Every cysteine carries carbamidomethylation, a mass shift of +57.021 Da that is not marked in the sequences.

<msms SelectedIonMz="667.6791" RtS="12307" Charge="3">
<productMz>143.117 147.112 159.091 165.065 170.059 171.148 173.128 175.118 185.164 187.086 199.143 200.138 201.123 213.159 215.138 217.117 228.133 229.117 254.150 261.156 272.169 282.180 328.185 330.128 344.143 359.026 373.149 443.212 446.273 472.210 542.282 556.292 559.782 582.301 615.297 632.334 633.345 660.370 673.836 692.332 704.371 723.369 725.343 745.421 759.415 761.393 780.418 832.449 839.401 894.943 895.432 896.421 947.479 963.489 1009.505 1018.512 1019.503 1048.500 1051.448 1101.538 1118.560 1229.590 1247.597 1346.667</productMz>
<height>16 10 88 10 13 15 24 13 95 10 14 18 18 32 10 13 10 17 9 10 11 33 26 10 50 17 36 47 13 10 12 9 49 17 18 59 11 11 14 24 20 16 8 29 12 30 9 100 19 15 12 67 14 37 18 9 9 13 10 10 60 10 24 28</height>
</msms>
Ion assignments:
| m/z | ion |
|---|---|
| 147.112 | y1 |
| 185.164 | a2 |
| 213.159 | b2 |
| 261.156 | y2 |
| 328.185 | b3 |
| 330.128 | int(VDD) |
| 344.143 | int(DDL) |
| 443.212 | b4 |
| 556.292 | b5 |
| 559.782 | y9++ |
| 615.297 | y10-H2O++ |
| 673.836 | y11++ |
| 723.369 | y12++ |
| 759.415 | y6 |
| 894.943 | y15++ |
| 1101.538 | y9-NH3 |
| 1118.560 | y9 |
| 1229.590 | y10-H2O |
| 1247.597 | y10 |
| 1346.667 | y11 |
Top candidate: LVDDLVVEPFDHTFLNK
Match confidence: confident
Runners-up: none
Modified residues: none; Error: -5.0 ppm; Matched intensity: 36%; Neutral mass: 2000.015 Da; Stretches of unproven order: L1-V2, P9-D11, H12-L15

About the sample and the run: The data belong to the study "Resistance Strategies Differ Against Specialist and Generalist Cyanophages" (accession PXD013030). Sample details: organism: Synechococcus; treatment: cyanophage infection. The proteins had been digested by trypsin. Acquired on Q Exactive with HCD.